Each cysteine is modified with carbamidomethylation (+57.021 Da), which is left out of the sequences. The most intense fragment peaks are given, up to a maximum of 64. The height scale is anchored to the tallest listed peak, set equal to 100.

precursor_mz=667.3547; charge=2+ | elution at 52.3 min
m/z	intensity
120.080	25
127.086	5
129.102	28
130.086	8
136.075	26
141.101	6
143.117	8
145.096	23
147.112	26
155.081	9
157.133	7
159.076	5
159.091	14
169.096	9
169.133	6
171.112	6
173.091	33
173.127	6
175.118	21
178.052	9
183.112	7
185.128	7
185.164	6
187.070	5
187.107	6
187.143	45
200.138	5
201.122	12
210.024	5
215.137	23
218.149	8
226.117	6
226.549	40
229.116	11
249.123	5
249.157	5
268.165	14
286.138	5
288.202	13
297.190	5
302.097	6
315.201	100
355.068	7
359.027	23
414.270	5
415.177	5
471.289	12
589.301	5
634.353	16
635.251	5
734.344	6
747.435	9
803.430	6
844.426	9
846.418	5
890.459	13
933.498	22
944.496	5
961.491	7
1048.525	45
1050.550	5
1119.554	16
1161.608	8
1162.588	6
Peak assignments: y1 +R 175.12 | y2 +L 288.20 | y5 +EGD 589.30 | y7 +TI 803.43 | y8 +S 890.46 | y9 +A 961.49 | y10 +S 1048.53 | y11 +A 1119.55 | b2 +TL 215.14 | b3-18 268.17 | a2 187.14 | int. GDL 286.14 | int. EGD 302.10
Interpretation: TLASASTIEGDLR, 0.99
Modified residues: none; Molecular formula: C55H96N16O22; Calculated monoisotopic mass: 1332.6885 Da; Error: +4.7 ppm; Share of listed intensity explained: 25%; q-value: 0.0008; Residues the ladder does not order: T1-L2, T7-I8, E9-D11

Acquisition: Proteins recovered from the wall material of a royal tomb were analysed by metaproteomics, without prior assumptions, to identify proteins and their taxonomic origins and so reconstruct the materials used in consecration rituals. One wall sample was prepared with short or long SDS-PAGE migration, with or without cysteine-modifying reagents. The sample: material: tomb wall material. Digest: trypsin. The instrument was Orbitrap Exploris 480.